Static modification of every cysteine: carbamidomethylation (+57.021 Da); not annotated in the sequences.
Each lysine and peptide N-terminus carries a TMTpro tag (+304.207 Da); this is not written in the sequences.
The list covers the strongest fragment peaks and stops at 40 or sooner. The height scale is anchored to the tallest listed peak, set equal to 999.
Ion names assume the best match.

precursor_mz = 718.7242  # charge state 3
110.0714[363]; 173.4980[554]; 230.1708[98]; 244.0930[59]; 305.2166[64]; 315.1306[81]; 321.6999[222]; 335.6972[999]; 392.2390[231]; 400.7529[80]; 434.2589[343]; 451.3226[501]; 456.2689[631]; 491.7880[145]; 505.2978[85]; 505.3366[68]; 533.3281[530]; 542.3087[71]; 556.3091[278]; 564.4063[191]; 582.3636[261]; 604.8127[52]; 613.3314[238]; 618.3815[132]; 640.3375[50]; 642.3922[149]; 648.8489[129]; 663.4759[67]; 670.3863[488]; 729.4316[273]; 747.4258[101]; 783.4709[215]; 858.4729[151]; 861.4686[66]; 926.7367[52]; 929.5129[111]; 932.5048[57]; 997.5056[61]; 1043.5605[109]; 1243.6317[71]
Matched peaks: 110.0714 -> imm. H | 244.0930 -> int. EN | 305.2166 -> whole tag | 315.1306 -> int. AEN | 335.6972 -> b(3)++ | 392.2390 -> b(4)++ | 434.2589 -> b(1) | 451.3226 -> y(1) | 456.2689 -> b(5)++ | 491.7880 -> b(6)++ | 505.3366 -> a(2) | 533.3281 -> b(2) | 556.3091 -> b(7)++ | 582.3636 -> y(2) | 604.8127 -> b(8)-NH3++ | 613.3314 -> b(8)++ | 640.3375 -> b(9)-NH3++ | 642.3922 -> a(3) | 648.8489 -> b(9)++ | 670.3863 -> b(3) | 729.4316 -> y(3) | 783.4709 -> b(4) | 858.4729 -> y(4) | 929.5129 -> y(5) | 1043.5605 -> y(6) | 1243.6317 -> y(8)
Interpretation: EVHIQAENAEFMK
Chance of being right: 99%
Modified residues: only the fixed ones; Molecular formula: C83[13C]14H154N20[15N]4O28S; Theoretical neutral mass: 2153.1436 Da; Mass error: +3.3 ppm; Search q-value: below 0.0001; Protein match: Heme oxygenase 1 (Hmox1, P14901); Organism: Mus musculus; Precursor neutral mass: 2153.151 Da
Another precursor seems to contribute: EALENANTNTEVLK, charge 3, m/z 718.73; its peaks: 505.2978 -> b(2) | 564.4063 -> y(2) | 618.3815 -> b(3) | 663.4759 -> y(3) | 747.4258 -> b(4) | 861.4686 -> b(5) | 932.5048 -> b(6)

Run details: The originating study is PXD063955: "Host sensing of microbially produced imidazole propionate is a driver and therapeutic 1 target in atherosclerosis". The sample was taken from Mus musculus. Digestion was done with trypsin. Acquisition: HCD on Orbitrap Fusion.